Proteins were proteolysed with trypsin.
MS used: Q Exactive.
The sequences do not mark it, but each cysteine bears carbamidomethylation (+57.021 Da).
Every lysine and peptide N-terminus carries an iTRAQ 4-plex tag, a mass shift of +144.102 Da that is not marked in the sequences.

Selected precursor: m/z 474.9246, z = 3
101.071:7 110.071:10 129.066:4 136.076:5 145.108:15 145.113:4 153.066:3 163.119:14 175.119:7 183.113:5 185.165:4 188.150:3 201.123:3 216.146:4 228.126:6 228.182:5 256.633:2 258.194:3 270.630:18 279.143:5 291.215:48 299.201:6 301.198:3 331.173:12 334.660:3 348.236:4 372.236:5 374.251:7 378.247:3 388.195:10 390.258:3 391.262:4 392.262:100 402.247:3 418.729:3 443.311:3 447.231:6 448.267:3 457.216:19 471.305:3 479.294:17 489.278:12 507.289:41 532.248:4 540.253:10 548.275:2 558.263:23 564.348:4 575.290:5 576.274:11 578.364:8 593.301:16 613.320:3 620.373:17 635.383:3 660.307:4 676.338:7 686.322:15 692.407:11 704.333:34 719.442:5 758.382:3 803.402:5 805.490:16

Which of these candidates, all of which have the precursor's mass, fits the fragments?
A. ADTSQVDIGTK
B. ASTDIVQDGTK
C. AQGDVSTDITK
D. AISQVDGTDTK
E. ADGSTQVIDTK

The answer is E.

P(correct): 0.99
Explained peaks: 101.07 [imm Q], 145.11 [intact tag], 188.15 [a1], 216.15 [b1], 291.22 [y1], 331.17 [b2], 374.25 [y2-H2O], 388.20 [b3], 392.26 [y2], 457.22 [b4-H2O], 489.28 [y3-H2O], 507.29 [y3], 548.28 [a5], 558.26 [b5-H2O], 576.27 [b5], 620.37 [y4], 676.34 [a6], 686.32 [b6-H2O], 704.33 [b6], 719.44 [y5], 803.40 [b7]